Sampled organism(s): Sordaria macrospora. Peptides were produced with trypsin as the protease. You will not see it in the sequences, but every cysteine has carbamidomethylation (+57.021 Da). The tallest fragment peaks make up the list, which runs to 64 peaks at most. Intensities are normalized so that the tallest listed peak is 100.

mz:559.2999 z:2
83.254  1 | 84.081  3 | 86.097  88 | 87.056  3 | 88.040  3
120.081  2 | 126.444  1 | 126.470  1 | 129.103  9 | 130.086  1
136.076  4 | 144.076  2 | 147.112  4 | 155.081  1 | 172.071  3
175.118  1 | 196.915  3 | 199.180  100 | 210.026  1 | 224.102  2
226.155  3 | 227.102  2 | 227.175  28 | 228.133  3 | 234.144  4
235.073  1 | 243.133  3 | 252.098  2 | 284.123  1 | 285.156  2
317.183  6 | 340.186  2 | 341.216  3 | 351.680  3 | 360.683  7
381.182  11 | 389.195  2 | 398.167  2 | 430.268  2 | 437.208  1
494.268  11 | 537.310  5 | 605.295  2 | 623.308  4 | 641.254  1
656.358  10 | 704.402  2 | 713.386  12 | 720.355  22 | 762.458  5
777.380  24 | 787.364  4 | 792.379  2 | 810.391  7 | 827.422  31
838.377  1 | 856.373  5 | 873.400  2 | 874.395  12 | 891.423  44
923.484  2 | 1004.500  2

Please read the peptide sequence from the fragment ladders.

Neutral precursor mass: 1116.585 Da, from m/z 559.2999 at charge 2+.

y ions in order from the C-terminus, measured from water plus a proton (19.018):
y1 147.112: +128.094 = K
y2 234.144: +87.032 = S
y3 381.182: +147.038 = M(+15.99)
y4 494.268: +113.086 = L/I
y5 623.308: +129.040 = E
y6 720.355: +97.047 = P
y7 777.380: +57.025 = G
y8 891.423: +114.043 = N
y9 1004.500: +113.077 = L/I
Difference between MH+ and the last y ion: 113.09 = L/I

b ions, from the N-terminus, starting at a proton (1.007):
b2 227.175: +226.168 = a mass that would fit L/I + L/I
b3 341.216: +114.041 = N

The peptide that matches is LINGPEIM[Oxidation]SK, with a calculated mass of 1116.585 Da. The masses do not tell L from I, so that choice is not read from the ladders.

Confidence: 99%
Annotation:
m/z 84.081: imm. K-NH3
m/z 86.097: imm. L/I
m/z 87.056: imm. N
m/z 129.103: y1-H2O
m/z 130.086: y1-NH3
m/z 144.076: NG-CO internal
m/z 147.112: y1
m/z 155.081: GP internal
m/z 172.071: NG internal
m/z 199.180: a2
m/z 227.102: PE internal
m/z 227.175: b2
m/z 228.133: IN internal
m/z 234.144: y2
m/z 235.073: M[Oxidation]S internal
m/z 243.133: EI internal
m/z 284.123: GPE internal
m/z 285.156: ING internal
m/z 317.183: y3-CH4SO
m/z 340.186: PEI internal
m/z 341.216: b3
m/z 351.680: y6-H2O 2+
m/z 360.683: y6 2+
m/z 381.182: y3
m/z 389.195: y7 2+
m/z 398.167: NGPE internal
m/z 430.268: y4-CH4SO
m/z 437.208: y8-H2O 2+
m/z 494.268: y4
m/z 605.295: y5-H2O
m/z 623.308: y5
m/z 656.358: y6-CH4SO
m/z 713.386: y7-CH4SO
m/z 720.355: y6
m/z 777.380: y7
m/z 827.422: y8-CH4SO
m/z 873.400: y8-H2O
m/z 874.395: y8-NH3
m/z 891.423: y8
m/z 1004.500: y9